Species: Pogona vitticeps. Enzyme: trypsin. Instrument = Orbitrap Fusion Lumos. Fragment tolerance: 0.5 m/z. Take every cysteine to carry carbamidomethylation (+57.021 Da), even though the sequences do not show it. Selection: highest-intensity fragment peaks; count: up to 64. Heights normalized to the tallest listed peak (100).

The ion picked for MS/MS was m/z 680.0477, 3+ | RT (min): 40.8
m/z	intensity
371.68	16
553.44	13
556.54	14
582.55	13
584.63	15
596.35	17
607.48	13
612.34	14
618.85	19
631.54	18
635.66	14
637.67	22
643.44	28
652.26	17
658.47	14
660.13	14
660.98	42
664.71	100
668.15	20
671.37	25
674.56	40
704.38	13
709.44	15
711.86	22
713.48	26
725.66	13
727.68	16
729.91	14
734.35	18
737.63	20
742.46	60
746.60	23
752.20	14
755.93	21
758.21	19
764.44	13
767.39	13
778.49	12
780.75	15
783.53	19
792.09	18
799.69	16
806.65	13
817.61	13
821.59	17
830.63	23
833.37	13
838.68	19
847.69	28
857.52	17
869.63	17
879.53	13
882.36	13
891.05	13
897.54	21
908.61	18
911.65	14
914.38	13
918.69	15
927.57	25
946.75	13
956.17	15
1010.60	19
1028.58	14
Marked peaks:
m/z 742.46: y8+
m/z 927.57: y10+
m/z 1028.58: y11+
m/z 713.48: b7+
m/z 897.54: b9+
m/z 1010.60: b10+
m/z 556.54: b11++
m/z 879.53: b9-H2O+
m/z 946.75: b20++ or y20-H2O++
Peptide: KAVLTEAPSLTGQPGAGQGKK [90%]
Modifications: none
Backbone bonds with an ion: 5 of 20
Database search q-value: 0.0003
Precursor neutral mass: 2037.121 Da
Order not fixed by the main ion series: K1-A7, P8-S9, G12-Q13, P14-K21